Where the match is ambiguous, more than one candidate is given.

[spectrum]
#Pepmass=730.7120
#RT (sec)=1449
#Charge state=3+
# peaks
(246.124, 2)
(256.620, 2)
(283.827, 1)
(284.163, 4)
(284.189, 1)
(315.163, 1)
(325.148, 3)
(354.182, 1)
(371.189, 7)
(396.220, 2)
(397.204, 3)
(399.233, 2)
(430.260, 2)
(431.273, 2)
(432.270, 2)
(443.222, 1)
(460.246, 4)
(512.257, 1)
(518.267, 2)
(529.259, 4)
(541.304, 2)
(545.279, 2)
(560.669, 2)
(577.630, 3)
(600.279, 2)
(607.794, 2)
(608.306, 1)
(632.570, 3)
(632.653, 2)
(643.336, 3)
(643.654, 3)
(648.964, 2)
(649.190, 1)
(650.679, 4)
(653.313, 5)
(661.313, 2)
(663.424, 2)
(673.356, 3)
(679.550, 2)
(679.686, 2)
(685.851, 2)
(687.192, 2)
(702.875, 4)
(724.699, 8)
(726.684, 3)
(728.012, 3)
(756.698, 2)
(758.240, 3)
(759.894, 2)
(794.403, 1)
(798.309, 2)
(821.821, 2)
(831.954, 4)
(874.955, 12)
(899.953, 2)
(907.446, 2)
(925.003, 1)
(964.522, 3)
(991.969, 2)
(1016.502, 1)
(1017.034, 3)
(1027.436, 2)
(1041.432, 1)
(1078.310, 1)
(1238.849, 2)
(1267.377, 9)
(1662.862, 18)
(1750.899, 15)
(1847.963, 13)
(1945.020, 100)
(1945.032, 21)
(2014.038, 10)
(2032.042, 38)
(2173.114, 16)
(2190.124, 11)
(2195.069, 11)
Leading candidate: SASPVSPPVSHPQPTYQPVSK (unlikely, 35%)
Measured neutral mass: 2189.114 Da
Fragment assignments: {"b4-H2O": 325.148, "internal SPVS": 371.189, "y4": 430.260, "y8^2": 460.246, "internal PPVSH": 518.267, "b6": 529.259, "b7-H2O": 608.306, "p-H2O^3": 724.699, "y16^2": 874.955, "y17": 1847.963, "y18": 1945.020, "y19-H2O": 2014.038, "y19": 2032.042, "p": 2190.124}

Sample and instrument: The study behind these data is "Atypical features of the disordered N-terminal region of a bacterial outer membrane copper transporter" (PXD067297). This sample is of Caulobacter vibrioides NA1000 origin. Recorded for this sample: strain: NA1000; medium: PYE. Enzyme: trypsin. MS used: timsTOF Pro.